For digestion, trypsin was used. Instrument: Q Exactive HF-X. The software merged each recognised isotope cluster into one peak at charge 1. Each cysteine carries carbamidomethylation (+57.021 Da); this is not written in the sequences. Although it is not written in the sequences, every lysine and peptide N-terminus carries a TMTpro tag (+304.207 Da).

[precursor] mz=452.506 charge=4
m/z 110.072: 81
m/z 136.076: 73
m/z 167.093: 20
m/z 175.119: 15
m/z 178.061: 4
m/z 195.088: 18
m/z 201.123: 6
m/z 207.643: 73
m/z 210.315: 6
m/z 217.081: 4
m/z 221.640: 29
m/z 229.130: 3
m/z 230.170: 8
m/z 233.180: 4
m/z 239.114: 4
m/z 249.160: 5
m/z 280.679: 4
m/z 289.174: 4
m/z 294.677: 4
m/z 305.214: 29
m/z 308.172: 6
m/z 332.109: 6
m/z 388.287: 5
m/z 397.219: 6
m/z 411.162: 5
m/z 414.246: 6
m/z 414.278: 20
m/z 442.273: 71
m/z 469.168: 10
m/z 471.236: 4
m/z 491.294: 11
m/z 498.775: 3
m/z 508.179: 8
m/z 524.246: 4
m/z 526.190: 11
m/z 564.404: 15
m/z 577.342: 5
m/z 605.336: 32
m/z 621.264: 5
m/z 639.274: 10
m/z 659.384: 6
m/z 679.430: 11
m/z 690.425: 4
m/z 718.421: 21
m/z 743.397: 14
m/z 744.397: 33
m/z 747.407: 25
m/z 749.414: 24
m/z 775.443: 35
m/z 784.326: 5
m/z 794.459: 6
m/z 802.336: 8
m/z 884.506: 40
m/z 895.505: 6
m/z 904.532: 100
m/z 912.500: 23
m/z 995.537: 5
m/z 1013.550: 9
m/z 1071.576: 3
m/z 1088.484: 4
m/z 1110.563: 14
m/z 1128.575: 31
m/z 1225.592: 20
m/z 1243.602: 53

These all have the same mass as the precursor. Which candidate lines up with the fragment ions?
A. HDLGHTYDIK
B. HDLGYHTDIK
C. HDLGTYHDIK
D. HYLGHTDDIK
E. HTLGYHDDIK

Answer: D (HYLGHTDDIK).

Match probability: 99%
Ions assigned: immonium H (110.07); immonium Y (136.08); int(GH-CO) (167.09); int(GH) (195.09); int(TD) (217.08); b1++ (221.64); int(HT) (239.11); intact tag (305.21); int(LGH) (308.17); int(TDD) (332.11); int(GHTD) (411.16); a1 (414.28); b1 (442.27); int(HTDD) (469.17); int(YLGH) (471.24); y2 (564.40); a2 (577.34); b2 (605.34); y3 (679.43); a3 (690.43); b3 (718.42); b4 (775.44); y4 (794.46); a5 (884.51); y5 (895.51); b5 (912.50); b6-H2O (995.54); b6 (1013.55); y7-H2O (1071.58); b7-H2O (1110.56); b7 (1128.58); b8-H2O (1225.59); b8 (1243.60)